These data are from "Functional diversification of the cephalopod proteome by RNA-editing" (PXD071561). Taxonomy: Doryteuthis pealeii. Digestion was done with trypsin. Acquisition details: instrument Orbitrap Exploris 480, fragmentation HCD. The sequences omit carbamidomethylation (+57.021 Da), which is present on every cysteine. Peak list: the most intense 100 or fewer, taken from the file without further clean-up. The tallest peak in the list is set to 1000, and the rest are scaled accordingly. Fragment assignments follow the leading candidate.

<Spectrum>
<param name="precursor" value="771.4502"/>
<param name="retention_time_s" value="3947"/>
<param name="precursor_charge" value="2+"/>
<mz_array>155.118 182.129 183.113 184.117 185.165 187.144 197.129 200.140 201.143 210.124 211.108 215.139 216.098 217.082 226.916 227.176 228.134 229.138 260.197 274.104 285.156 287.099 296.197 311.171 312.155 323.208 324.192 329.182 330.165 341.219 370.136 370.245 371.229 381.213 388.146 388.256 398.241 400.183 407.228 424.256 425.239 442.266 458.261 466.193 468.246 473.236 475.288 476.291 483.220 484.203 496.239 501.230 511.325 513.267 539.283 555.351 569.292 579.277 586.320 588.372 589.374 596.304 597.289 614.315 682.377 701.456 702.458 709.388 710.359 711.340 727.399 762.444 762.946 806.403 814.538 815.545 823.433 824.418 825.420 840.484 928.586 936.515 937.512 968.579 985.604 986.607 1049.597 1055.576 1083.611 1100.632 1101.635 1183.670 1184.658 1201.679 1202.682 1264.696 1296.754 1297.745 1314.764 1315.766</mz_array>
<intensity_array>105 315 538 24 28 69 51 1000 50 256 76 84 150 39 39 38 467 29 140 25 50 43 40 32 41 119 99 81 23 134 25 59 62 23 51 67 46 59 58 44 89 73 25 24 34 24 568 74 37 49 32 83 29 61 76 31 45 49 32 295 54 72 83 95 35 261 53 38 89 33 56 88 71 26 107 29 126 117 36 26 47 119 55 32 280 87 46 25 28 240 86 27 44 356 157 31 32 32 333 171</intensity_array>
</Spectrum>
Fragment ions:
ion	m/z
y2	260.197
y3	388.256
y4	475.288
y5	588.372
y6	701.456
y7	814.538
y8	928.586
y9	985.604
y10	1100.632
y11	1201.679
y12	1314.764
b2	228.134
b3	341.219
b4	442.266
b6	614.315
y3-18	370.245
y3-17	371.229
y4-17	458.261
y9-17	968.579
y10-17	1083.611
y11-18	1183.670
y11-17	1184.658
y12-18	1296.754
b2-18	210.124
b2-17	211.108
b3-18	323.208
b3-17	324.192
b4-18	424.256
b4-17	425.239
b5-18	539.283
b6-18	596.304
b6-17	597.289
b8-18	823.433
b8-17	824.418
b9-18	936.515
b10-18	1049.597
b12-18	1264.696
a2	200.140
a6	586.320
prec-18^2	762.444
LT-28 internal	187.144
LT-18 internal	197.129
LT internal	215.139
SQ internal	216.098
TD internal	217.082
LL internal	227.176
TDG internal	274.104
GNL internal	285.156
DGN internal	287.099
ISQ-18 internal	311.171
LTD-18 internal	312.155
ISQ internal	329.182
LTD internal	330.165
TDGN internal	388.146
GNLL internal	398.241
DGNL internal	400.183
a2 iso1	201.143
b2 iso1	229.138
y4 iso1	476.291
y5 iso1	589.374
y6 iso1	702.458
prec-18^2 iso1	762.946
y7 iso1	815.545
b8-17 iso1	825.420
b9-18 iso1	937.512
y9 iso1	986.607
y10 iso1	1101.635
y11 iso1	1202.682
y12 iso1	1315.766
Assignment: QVLTDGNLLISQIK (99%)
PTMs: none
Chemical formula: C68H120N18O22
Calculated mass: 1540.8825 Da
Mass error: +2.2 ppm
Cleavages seen: 11 of 13
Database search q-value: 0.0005